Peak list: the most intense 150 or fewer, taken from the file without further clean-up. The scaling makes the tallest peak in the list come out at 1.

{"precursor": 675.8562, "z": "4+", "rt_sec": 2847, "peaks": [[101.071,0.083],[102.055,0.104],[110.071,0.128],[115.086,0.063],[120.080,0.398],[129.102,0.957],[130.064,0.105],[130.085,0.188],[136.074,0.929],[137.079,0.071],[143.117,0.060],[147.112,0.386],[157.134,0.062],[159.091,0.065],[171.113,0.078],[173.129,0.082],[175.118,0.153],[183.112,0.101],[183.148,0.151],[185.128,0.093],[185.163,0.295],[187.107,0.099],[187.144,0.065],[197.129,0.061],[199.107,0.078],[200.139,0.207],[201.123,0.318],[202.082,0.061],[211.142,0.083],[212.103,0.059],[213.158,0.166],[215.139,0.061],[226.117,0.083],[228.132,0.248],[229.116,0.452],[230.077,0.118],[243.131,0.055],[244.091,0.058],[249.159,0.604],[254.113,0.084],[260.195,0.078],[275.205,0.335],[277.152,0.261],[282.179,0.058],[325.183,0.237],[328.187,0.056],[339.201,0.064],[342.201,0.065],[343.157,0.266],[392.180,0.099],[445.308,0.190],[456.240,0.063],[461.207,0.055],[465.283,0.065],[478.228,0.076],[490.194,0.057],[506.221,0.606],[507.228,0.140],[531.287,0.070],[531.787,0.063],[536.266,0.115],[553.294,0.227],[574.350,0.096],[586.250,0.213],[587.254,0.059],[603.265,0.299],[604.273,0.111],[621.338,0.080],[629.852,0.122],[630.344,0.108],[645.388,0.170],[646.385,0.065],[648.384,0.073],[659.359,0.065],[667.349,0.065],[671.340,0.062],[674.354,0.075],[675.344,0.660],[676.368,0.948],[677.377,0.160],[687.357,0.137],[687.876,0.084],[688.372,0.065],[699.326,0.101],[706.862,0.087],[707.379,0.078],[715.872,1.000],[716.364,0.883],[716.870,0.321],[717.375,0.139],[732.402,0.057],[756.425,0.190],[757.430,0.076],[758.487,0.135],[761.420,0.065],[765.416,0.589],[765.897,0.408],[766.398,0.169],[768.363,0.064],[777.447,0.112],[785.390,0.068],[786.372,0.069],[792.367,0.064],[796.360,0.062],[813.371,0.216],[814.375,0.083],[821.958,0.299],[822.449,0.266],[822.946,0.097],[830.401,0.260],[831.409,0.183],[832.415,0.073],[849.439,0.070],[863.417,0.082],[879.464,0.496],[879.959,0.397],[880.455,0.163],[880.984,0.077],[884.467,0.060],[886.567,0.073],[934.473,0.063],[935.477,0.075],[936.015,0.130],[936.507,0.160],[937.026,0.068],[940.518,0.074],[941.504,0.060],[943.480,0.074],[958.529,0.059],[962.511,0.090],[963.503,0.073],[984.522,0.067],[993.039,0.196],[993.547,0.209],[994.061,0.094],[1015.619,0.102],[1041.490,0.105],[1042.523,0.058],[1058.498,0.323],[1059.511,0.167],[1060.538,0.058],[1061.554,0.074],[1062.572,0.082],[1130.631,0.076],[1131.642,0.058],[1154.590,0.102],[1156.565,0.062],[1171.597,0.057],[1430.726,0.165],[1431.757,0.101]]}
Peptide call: SVKGETNLNNIASTTNLIQENQAIK - strong, 85%
Precursor error: -4.9 ppm
Cleavages seen: 10 of 24
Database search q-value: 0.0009
Assigned peaks: 101.071 -> imm(Q), 102.055 -> imm(E), 129.102 -> y_1-H2O, 130.085 -> y_1-NH3, 147.112 -> y_1, 187.107 -> b_2, 260.195 -> y_2, 621.338 -> b_12 2+, 699.326 -> b_7-NH3, 706.862 -> b_14-NH3 2+, 716.364 -> b_7, 765.897 -> b_15 2+, 766.398 -> b_15 2+ isotope, 822.449 -> y_15 2+, 822.946 -> y_15 2+ isotope, 879.464 -> b_17 2+, 879.959 -> b_17 2+ isotope, 880.455 -> b_17 2+ 2nd isotope, 936.015 -> b_18 2+, 943.480 -> b_9, 984.522 -> y_18-NH3 2+, 993.039 -> y_18 2+, 993.547 -> y_18 2+ isotope

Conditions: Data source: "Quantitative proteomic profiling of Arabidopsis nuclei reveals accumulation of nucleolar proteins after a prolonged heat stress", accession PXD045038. Sample origin: Arabidopsis thaliana. Recorded for this sample: strain: Col-0; material: seedling nuclei; time: 15-day-old seedlings; medium: MS medium with 1% sucrose; extract: nuclear protein extract. Peptides were produced with trypsin as the protease. Instrument of acquisition: Q Exactive Plus.